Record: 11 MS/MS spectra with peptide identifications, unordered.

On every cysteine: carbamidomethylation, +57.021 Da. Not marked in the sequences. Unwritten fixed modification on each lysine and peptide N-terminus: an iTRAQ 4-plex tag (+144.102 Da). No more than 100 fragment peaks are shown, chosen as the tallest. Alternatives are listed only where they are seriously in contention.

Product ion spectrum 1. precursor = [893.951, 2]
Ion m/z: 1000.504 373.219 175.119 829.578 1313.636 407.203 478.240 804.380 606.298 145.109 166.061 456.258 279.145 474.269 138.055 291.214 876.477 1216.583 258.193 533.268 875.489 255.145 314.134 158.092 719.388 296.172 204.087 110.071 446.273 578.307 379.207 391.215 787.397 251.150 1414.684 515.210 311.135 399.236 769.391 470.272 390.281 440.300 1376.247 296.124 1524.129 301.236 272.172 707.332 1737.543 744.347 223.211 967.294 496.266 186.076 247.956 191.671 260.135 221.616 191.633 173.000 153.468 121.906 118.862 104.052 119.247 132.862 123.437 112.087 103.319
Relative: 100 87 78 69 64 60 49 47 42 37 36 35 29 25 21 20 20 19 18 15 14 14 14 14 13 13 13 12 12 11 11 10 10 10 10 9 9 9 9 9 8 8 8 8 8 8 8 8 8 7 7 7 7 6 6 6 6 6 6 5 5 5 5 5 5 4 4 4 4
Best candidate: LDTPSEPVPSSSSSPR
P(correct): 0.99
Elemental formula: C72[13C]3H123N20[15N]O29 | Theoretical neutral mass: 1785.8867 Da | Protein: Sperm-associated antigen 8 (Spag8, Q3V0Q6) | Position in protein: 24-39
Peak annotations: immonium R-NH3 at 112.09; intact tag at 145.11; y1-NH3 at 158.09; y1 at 175.12; y2-NH3 at 255.15; b1 at 258.19; y2 at 272.17; int DTP-H2O at 296.12; int DTP at 314.13; b2 at 373.22; a3 at 446.27; b3-H2O at 456.26; b3 at 474.27; y5 at 533.27; y7 at 707.33; b6-H2O at 769.39; b6 at 787.40; y8 at 804.38; y10 at 1000.50; y12 at 1216.58; y13 at 1313.64; y14 at 1414.68

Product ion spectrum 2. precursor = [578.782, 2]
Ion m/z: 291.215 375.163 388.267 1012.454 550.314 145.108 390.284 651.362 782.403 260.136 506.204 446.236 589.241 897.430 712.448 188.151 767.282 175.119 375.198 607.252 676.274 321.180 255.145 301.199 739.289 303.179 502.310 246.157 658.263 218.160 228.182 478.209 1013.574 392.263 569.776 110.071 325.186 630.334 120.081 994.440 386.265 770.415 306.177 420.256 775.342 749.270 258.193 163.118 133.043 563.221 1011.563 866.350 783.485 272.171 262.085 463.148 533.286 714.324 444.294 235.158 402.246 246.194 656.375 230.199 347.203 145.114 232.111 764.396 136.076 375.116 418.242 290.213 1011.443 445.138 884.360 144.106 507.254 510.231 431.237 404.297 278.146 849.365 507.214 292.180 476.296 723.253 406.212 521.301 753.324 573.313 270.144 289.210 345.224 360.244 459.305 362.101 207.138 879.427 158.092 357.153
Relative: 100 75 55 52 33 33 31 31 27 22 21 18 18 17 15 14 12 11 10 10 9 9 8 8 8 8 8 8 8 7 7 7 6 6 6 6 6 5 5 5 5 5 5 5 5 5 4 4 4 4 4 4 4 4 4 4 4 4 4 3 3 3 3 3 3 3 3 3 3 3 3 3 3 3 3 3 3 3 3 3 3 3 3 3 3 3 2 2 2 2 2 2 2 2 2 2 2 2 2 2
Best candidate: DDMTCVK
P(correct): 0.99
Elemental formula: C41[13C]6H81N11[15N]2O16S2 | Theoretical neutral mass: 1155.5508 Da | Protein: 4-trimethylaminobutyraldehyde dehydrogenase (Aldh9a1, Q9JLJ2) | Position in protein: 383-389
Peak annotations: immonium C(cam) at 133.04; intact tag at 145.11; b1 at 260.14; int TC at 262.09; y1 at 291.22; b2-H2O at 357.15; b2 at 375.16; y2 at 390.28; a3 at 478.21; b3 at 506.20; y3-NH3 at 533.29; y3 at 550.31; precursor-H2O(2+) at 569.78; b4-H2O at 589.24; b4 at 607.25; y4 at 651.36; a5 at 739.29; b5-H2O at 749.27; y5-H2O at 764.40; b5 at 767.28; y5 at 782.40; b6 at 866.35; y6-H2O at 879.43; y6 at 897.43

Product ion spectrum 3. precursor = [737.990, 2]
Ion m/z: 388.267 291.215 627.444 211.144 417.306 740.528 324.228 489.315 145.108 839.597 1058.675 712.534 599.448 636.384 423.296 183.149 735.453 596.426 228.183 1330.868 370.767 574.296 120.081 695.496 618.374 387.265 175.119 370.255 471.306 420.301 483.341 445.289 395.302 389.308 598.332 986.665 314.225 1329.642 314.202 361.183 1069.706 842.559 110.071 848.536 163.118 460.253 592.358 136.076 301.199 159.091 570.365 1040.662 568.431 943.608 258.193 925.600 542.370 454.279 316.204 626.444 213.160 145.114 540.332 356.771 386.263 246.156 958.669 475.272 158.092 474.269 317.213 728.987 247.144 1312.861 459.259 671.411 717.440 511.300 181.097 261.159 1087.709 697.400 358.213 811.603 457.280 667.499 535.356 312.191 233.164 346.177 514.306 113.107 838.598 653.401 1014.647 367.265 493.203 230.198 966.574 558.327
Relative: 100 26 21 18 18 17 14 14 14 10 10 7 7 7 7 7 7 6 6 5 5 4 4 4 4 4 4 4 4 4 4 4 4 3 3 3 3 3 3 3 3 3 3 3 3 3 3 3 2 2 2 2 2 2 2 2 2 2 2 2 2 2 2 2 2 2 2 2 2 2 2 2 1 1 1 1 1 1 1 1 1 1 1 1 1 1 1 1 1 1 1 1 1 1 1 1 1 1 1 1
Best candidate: KPLIVFTPK
P(correct): 0.99
Elemental formula: C64[13C]9H123N14[15N]3O14 | Theoretical neutral mass: 1473.9648 Da
Peak annotations: immonium F at 120.08; intact tag at 145.11; int PL-CO at 183.15; int PL at 211.14; int IV at 213.16; int VF at 247.14; y1 at 291.22; int PLI at 324.23; int FTP at 346.18; y2-H2O at 370.26; b4(2+) at 370.77; y2 at 388.27; a1 at 389.31; b1 at 417.31; b5(2+) at 420.30; int PLIV at 423.30; y3-H2O at 471.31; y3 at 489.32; b7-H2O(2+) at 535.36; int PLIVF at 570.37; a3 at 599.45; y4-H2O at 618.37; b3 at 627.44; y4 at 636.38; int PLIVFT at 671.41; a4 at 712.53; y5-H2O at 717.44; precursor-H2O(2+) at 728.99; y5 at 735.45; b4 at 740.53; a5 at 811.60; b5 at 839.60; y6 at 848.54; y7-H2O at 943.61; a6 at 958.67; b6 at 986.67; y8-H2O at 1040.66; y8 at 1058.68; b7-H2O at 1069.71; b7 at 1087.71

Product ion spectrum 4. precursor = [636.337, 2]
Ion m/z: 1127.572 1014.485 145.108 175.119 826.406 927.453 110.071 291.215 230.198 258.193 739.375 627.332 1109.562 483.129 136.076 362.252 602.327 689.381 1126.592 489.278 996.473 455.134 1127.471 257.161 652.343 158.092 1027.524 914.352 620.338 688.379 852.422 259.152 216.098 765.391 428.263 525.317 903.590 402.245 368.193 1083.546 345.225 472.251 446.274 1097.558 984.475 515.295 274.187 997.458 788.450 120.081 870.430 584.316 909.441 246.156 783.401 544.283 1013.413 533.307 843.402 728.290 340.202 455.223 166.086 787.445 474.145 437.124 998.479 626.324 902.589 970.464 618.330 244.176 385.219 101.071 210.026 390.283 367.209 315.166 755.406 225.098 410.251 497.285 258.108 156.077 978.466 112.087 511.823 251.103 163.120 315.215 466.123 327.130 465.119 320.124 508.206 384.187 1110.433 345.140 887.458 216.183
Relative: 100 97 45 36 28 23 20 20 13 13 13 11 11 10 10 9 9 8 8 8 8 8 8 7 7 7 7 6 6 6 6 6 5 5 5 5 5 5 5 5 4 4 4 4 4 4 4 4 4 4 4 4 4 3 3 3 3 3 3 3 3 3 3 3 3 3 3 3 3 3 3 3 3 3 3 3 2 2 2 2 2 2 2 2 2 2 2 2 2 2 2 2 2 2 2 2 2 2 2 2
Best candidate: LSTSSYSQVR
P(correct): 0.99
Elemental formula: C51[13C]3H90N15[15N]O19 | Theoretical neutral mass: 1270.6639 Da | Protein: Proteasome activator complex subunit 4 (Psme4, Q5SSW2) | Position in protein: 974-983
Peak annotations: immonium Q at 101.07; immonium R-NH3 at 112.09; immonium Y at 136.08; intact tag at 145.11; y1-NH3 at 158.09; y1 at 175.12; int SQ at 216.10; a1 at 230.20; int SY at 251.10; y2-NH3 at 257.16; b1 at 258.19; y2 at 274.19; int SQV at 315.17; b2 at 345.23; y3-NH3 at 385.22; y3 at 402.25; b3-H2O at 428.26; b3 at 446.27; y8-H2O(2+) at 455.22; y4-NH3 at 472.25; y4 at 489.28; b4-H2O at 515.30; b4 at 533.31; b5-H2O at 602.33; b5 at 620.34; precursor-H2O(2+) at 627.33; y5 at 652.34; y6 at 739.38; a6 at 755.41; b6-H2O at 765.39; b6 at 783.40; y7 at 826.41; b7-H2O at 852.42; b7 at 870.43; y8-H2O at 909.44; y8 at 927.45; y9-H2O at 996.47; y9-NH3 at 997.46; y9 at 1014.49; b9 at 1097.56

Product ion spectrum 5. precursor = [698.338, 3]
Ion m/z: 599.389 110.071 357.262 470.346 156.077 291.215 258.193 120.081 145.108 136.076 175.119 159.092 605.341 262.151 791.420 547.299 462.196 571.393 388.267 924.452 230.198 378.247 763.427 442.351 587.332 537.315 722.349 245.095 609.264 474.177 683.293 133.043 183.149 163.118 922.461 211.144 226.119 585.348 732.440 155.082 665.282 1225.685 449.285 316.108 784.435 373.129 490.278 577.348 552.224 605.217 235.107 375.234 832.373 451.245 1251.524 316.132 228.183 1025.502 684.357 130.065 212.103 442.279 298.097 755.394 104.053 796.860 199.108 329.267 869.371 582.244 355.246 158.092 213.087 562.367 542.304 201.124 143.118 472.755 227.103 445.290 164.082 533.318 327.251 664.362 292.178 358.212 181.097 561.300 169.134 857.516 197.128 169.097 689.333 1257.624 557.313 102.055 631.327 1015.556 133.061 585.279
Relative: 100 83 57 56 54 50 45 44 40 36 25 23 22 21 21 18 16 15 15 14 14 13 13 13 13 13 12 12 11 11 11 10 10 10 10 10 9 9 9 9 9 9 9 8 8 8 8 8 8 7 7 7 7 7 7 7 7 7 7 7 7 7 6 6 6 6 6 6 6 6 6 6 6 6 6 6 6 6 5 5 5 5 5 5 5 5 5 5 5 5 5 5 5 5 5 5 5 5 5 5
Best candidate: YCNTWPM[Oxidation]AISM[Oxidation]LASK
P(correct): 0.90
Elemental formula: C86[13C]6H145N21[15N]2O26S3 | Theoretical neutral mass: 2092.0035 Da | Protein: Sorbitol dehydrogenase (Sord, Q64442) | Position in protein: 300-314
Peak annotations: immonium M at 104.05; immonium C(cam) at 133.04; immonium Y at 136.08; intact tag at 145.11; immonium W at 159.09; y1 at 291.22; y2 at 378.25; y3 at 449.29; y4 at 562.37; b3 at 582.24; b4-H2O at 665.28; b4 at 683.29; y6-CH4SO at 732.44; b5 at 869.37

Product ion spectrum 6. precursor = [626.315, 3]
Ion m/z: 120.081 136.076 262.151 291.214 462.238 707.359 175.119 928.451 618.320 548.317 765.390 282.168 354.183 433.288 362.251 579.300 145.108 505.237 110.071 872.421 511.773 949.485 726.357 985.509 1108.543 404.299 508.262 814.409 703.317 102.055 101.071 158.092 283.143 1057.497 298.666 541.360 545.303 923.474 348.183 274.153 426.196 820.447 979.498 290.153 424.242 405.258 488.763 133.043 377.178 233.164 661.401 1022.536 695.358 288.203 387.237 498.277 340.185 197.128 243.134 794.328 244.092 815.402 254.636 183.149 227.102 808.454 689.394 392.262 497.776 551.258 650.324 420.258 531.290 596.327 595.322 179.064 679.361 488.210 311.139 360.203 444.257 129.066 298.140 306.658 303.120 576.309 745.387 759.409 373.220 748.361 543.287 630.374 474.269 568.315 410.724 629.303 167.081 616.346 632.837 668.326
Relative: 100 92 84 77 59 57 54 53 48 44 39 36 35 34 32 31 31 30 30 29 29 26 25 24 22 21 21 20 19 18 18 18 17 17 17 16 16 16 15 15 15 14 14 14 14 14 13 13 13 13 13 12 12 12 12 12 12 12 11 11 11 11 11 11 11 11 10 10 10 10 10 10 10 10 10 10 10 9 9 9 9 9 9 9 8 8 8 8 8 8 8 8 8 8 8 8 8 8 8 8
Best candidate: HPEAQLEYFIQDSR
P(correct): 0.99
Elemental formula: C81[13C]3H125N22[15N]O26 | Theoretical neutral mass: 1875.9237 Da | Protein: Malonate--CoA ligase ACSF3, mitochondrial (Acsf3, Q3URE1) | Position in protein: 129-142
Peak annotations: immonium Q at 101.07; immonium E at 102.06; immonium H at 110.07; immonium F at 120.08; immonium Y at 136.08; intact tag at 145.11; y1-NH3 at 158.09; y1 at 175.12; int PE at 227.10; int LE at 243.13; int QD at 244.09; b3(2+) at 254.64; y2 at 262.15; b1 at 282.17; int YF-CO at 283.14; b4(2+) at 290.15; int PEA at 298.14; int YF at 311.14; b5(2+) at 354.18; y3 at 377.18; b6(2+) at 410.72; int PEAQ at 426.20; y4-NH3 at 488.21; y4 at 505.24; b3 at 508.26; b4 at 579.30; y5 at 618.32; int PEAQLE at 668.33; a5 at 679.36; b5 at 707.36; y6-NH3 at 748.36; y6 at 765.39; b6 at 820.45; y7 at 928.45; b7 at 949.49; y8 at 1057.50

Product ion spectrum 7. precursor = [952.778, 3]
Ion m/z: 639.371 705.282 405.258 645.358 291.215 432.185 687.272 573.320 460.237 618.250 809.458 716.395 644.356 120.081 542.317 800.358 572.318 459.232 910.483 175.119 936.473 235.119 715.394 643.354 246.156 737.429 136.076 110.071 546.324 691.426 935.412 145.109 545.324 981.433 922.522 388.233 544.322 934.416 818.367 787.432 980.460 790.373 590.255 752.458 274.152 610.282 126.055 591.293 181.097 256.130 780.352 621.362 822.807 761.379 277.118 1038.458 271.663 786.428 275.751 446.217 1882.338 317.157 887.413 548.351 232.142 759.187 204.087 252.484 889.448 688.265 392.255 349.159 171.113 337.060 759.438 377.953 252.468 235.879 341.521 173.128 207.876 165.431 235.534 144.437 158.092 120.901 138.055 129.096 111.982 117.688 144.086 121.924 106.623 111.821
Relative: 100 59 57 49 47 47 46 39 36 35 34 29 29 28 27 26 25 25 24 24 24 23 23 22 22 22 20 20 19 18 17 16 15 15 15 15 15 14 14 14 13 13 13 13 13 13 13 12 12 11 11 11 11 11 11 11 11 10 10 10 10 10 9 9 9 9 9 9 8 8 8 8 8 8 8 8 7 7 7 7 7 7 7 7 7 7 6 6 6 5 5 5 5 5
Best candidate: GDDGESIYGPTFEDENFSIPHNK
P(correct): 0.99
Elemental formula: C120[13C]6H182N30[15N]2O44 | Theoretical neutral mass: 2855.3130 Da | Protein: Probable inactive peptidyl-prolyl cis-trans isomerase-like 6 (Ppil6, Q9D6D8) | Position in protein: 219-241
Peak annotations: immonium H at 110.07; immonium F at 120.08; immonium Y at 136.08; intact tag at 145.11; int GPT at 256.13; y3(2+) at 271.66; y1 at 291.22; b2 at 317.16; y2-NH3 at 388.23; y2 at 405.26; b3 at 432.19; y3 at 542.32; a5 at 590.26; b5 at 618.25; y4-H2O at 621.36; y4 at 639.37; b6-H2O at 687.27; b6 at 705.28; y5 at 752.46; a7 at 790.37; b7-H2O at 800.36; b7 at 818.37; b8 at 981.43; b9 at 1038.46

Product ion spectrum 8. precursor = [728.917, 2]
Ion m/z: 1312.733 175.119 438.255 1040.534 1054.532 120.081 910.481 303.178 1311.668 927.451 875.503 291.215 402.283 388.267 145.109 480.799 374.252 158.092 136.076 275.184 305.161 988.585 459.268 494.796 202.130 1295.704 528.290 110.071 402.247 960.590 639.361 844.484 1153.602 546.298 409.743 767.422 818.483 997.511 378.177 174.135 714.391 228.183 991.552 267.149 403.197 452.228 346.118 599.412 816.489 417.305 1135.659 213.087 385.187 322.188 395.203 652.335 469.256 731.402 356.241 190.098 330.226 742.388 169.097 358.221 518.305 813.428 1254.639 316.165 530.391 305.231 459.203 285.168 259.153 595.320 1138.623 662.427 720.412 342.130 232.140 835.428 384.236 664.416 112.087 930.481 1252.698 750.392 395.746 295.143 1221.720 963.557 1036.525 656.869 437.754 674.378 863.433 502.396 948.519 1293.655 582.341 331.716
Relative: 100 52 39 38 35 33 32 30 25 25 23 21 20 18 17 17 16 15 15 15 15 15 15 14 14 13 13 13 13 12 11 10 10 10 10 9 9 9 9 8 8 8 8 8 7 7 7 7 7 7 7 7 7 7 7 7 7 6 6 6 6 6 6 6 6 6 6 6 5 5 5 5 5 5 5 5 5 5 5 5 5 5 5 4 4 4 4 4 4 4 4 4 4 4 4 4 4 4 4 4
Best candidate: KLCQGLFFR
P(correct): 0.99
Elemental formula: C62[13C]6H109N17[15N]2O14S | Theoretical neutral mass: 1455.8264 Da | Protein: Hypoxia up-regulated protein 1 (Hyou1, Q9JKR6) | Position in protein: 803-811
Peak annotations: immonium R-NH3 at 112.09; immonium F at 120.08; intact tag at 145.11; y1-NH3 at 158.09; y1 at 175.12; y2-NH3 at 305.16; y2 at 322.19; int CQG at 346.12; b4(2+) at 409.74; b1 at 417.31; b5(2+) at 438.26; y3-NH3 at 452.23; int LCQG at 459.20; y3 at 469.26; b6(2+) at 494.80; a2 at 502.40; b2 at 530.39; y4 at 582.34; y5 at 639.36; a3 at 662.43; precursor-NH3(2+) at 720.41; y6-NH3 at 750.39; y6 at 767.42; b4 at 818.48; b5 at 875.50; y7 at 927.45; a6 at 960.59; b6 at 988.59; y8 at 1040.53; b7 at 1135.66

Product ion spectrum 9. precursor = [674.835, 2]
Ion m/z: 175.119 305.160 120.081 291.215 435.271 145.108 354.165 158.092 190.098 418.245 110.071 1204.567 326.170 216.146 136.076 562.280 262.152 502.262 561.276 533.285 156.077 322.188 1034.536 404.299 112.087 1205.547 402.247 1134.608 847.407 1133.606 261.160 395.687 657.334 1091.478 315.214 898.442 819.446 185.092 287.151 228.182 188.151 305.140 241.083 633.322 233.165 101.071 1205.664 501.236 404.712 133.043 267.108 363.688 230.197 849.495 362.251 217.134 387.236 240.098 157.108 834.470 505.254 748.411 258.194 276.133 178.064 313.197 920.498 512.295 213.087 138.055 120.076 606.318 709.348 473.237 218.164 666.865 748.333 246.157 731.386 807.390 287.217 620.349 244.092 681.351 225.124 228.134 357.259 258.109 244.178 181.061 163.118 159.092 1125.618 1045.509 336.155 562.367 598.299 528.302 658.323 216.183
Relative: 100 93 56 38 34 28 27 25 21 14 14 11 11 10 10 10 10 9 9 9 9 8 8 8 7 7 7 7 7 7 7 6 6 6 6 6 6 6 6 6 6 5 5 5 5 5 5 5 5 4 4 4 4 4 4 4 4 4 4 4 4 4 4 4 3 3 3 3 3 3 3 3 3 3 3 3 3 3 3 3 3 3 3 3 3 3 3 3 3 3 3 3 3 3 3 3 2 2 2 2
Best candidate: LEDVENLGCR
P(correct): 0.98
Elemental formula: C52[13C]3H93N16[15N]O20S | Theoretical neutral mass: 1347.6574 Da | Protein: Anaphase-promoting complex subunit 7 (Anapc7, Q9WVM3) | Position in protein: 287-296
Peak annotations: immonium R-NH3 at 112.09; immonium C(cam) at 133.04; intact tag at 145.11; y1-H2O at 157.11; y1-NH3 at 158.09; y1 at 175.12; a1 at 230.20; b1 at 258.19; b2 at 387.24; b3 at 502.26; y4 at 505.25; y6 at 748.33; y7 at 847.41; y9 at 1091.48

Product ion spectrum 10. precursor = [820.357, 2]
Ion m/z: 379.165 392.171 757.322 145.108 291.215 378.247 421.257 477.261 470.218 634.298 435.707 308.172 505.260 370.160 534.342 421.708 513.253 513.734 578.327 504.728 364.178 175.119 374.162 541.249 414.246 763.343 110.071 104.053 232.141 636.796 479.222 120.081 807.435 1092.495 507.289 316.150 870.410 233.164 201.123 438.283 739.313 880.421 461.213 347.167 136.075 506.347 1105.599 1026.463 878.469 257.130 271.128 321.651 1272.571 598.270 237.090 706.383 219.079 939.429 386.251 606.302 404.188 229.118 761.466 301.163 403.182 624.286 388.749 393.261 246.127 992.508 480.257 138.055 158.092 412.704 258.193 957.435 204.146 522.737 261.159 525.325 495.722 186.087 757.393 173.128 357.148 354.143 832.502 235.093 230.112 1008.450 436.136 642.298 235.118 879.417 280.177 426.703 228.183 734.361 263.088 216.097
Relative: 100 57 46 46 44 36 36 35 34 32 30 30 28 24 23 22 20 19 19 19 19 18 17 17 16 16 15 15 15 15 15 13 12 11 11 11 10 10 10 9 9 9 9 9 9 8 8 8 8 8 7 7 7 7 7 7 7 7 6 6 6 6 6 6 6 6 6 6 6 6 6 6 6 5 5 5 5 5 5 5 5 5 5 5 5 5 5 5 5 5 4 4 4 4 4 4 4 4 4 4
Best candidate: SDGHTDLSSLDMMS
P(correct): 0.99
Elemental formula: C62[13C]3H106N17[15N]O27S2 | Theoretical neutral mass: 1638.6987 Da | Protein: Ran-binding protein 17 (Ranbp17, Q99NF8) | Position in protein: 1075-1088
Peak annotations: immonium M at 104.05; immonium H at 110.07; intact tag at 145.11; a1 at 204.15; y2-H2O at 219.08; b1 at 232.14; y2 at 237.09; int DLS at 316.15; b2 at 347.17; int HTD at 354.14; int DLSS at 403.18; b3 at 404.19; b7-H2O(2+) at 426.70; b7(2+) at 435.71; b8-H2O(2+) at 470.22; b8(2+) at 479.22; a4 at 513.25; b9-H2O(2+) at 513.73; b9(2+) at 522.74; b4 at 541.25; b5-H2O at 624.29; b11(2+) at 636.80; b5 at 642.30; b6-H2O at 739.31; b6 at 757.32; b7 at 870.41; b8-H2O at 939.43; b8 at 957.44; b9-H2O at 1026.46; b11 at 1272.57

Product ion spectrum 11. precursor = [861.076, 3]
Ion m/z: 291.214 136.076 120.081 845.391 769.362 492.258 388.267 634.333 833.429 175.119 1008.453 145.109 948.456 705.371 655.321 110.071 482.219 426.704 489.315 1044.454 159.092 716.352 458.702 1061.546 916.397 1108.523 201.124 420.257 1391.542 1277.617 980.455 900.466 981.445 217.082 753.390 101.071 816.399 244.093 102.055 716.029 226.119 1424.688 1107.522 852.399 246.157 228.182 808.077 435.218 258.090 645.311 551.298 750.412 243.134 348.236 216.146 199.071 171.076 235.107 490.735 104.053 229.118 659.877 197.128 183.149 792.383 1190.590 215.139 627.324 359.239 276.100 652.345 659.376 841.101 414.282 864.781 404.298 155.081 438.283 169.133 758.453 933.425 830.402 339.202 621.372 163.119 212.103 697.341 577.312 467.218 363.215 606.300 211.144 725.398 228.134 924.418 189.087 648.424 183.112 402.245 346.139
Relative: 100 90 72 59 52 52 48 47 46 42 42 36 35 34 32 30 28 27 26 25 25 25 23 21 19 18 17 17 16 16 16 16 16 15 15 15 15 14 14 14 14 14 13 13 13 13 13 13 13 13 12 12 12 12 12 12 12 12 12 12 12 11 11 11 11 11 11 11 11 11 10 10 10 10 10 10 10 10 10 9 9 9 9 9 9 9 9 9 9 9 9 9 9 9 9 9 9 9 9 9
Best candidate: AFEYNM[Oxidation]QIFSELDQAGSMLAR
P(correct): 0.99
Elemental formula: C110[13C]3H173N28[15N]O36S2 | Theoretical neutral mass: 2580.2110 Da | Protein: Heme oxygenase 2 (Hmox2, O70252) | Position in protein: 225-245
Peak annotations: immonium Q at 101.07; immonium E at 102.06; immonium M at 104.05; immonium F at 120.08; immonium Y at 136.08; intact tag at 145.11; y1 at 175.12; b1 at 216.15; y2 at 246.16; int GSM-H2O at 258.09; int GSM at 276.10; y3 at 359.24; b2 at 363.22; b3 at 492.26; y5 at 577.31; a4 at 627.32; y6 at 634.33; b4 at 655.32; y7 at 705.37; b5 at 769.36; y8-NH3 at 816.40; y8 at 833.43; b6-CH4SO at 852.40; b6 at 916.40; y9 at 948.46; b7-CH4SO at 980.46; b7 at 1044.45; y10 at 1061.55; y11 at 1190.59; y12 at 1277.62; y13 at 1424.69

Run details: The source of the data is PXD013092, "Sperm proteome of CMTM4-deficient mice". The sample was prepared from Mus musculus. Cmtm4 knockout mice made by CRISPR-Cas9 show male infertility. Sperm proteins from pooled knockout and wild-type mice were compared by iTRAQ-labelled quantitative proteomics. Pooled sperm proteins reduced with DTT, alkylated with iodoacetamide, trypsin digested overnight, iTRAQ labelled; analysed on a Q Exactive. The sample: material: sperm; itraq mix: Cmtm4 knockout and wild type. Protease for the digest: trypsin. The peptides were measured on Q Exactive.